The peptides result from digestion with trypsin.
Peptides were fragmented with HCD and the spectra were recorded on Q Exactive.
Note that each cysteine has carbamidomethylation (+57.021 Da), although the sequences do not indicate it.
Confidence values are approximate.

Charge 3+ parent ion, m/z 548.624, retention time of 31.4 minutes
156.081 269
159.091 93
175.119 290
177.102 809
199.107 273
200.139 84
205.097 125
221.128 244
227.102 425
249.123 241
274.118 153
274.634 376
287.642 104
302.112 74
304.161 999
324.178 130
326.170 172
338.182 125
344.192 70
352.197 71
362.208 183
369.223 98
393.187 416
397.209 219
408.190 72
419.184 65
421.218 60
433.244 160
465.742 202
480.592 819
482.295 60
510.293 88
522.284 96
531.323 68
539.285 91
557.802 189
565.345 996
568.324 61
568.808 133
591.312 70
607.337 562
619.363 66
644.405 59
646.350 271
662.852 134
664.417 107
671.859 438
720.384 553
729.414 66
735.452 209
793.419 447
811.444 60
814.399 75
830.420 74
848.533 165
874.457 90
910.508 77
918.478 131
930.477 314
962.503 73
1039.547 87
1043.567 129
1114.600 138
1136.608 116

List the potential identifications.
GFPEVALHFVKDER (prob. 0.99)

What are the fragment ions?
175.119 [y1 +R] | 304.161 [y2 +E] | 419.184 [y3 +D] | 646.350 [y5 +VK] | 793.419 [y6 +F] | 397.209 [y6^2+] | 930.477 [y7 +H] | 465.742 [y7^2+] | 1043.567 [y8 +L] | 522.284 [y8^2+] | 1114.600 [y9 +A] | 557.802 [y9^2+] | 607.337 [y10^2+ +V] | 671.859 [y11^2+ +E] | 720.384 [y12^2+ +P] | 480.592 [y12^3+] | 205.097 [b2 +GF] | 662.852 [y11-18^2+] | 177.102 [a2] | 199.107 [int PE-28] | 227.102 [int PE] | 326.170 [int PEV] | 510.293 [int PEVAL]
Probable co-eluting peptide: TFLAVPVPPR, charge 2, m/z 548.83; its peaks: 249.123 [b2] | 362.208 [b3] | 369.223 [y3] | 433.244 [b4] | 565.345 [y5] | 664.417 [y6] | 735.452 [y7] | 848.533 [y8]